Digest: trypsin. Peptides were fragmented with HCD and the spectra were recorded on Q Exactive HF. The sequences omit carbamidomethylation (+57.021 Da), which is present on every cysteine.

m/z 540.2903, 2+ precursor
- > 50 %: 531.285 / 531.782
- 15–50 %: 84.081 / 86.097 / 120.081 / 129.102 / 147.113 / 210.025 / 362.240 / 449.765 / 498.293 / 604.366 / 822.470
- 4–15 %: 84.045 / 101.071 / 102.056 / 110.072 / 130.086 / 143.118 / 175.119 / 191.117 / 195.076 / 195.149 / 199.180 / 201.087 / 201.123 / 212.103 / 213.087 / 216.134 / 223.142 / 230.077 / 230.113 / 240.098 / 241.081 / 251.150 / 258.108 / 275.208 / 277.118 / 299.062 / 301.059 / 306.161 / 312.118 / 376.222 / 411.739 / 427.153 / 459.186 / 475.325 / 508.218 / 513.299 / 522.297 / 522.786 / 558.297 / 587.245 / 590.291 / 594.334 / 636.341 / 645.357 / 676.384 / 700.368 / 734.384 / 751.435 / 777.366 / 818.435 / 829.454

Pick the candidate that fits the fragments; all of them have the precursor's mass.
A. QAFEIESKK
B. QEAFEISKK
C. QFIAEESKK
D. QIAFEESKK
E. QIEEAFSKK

B, sequence QEAFEISKK. The b and y ion matches total 4 for A, 10 for B, 3 for C, 3 for D and 3 for E.

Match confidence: 99%
Assigned peaks: 84.045 Imm-E-H2O | 84.081 Imm-K-NH3 | 86.097 Imm-L/I | 101.071 a1+ | 102.056 Imm-E | 120.081 Imm-F | 129.102 y1-H2O+ | 130.086 y1-NH3+ | 147.113 y1+ | 201.087 internal-EA | 201.123 internal-IS | 216.134 internal-SK | 230.113 a2+ | 240.098 b2-H2O+ | 241.081 b2-NH3+ | 258.108 b2+ | 275.208 y2+ | 277.118 internal-FE | 312.118 b3-NH3+ | 362.240 y3+ | 376.222 y6++ | 411.739 y7++ | 459.186 b4-NH3+ | 475.325 y4+ | 531.285 prec-H2O++ | 531.782 prec-NH3++ | 587.245 b5-H2O+ | 604.366 y5+ | 751.435 y6+ | 822.470 y7+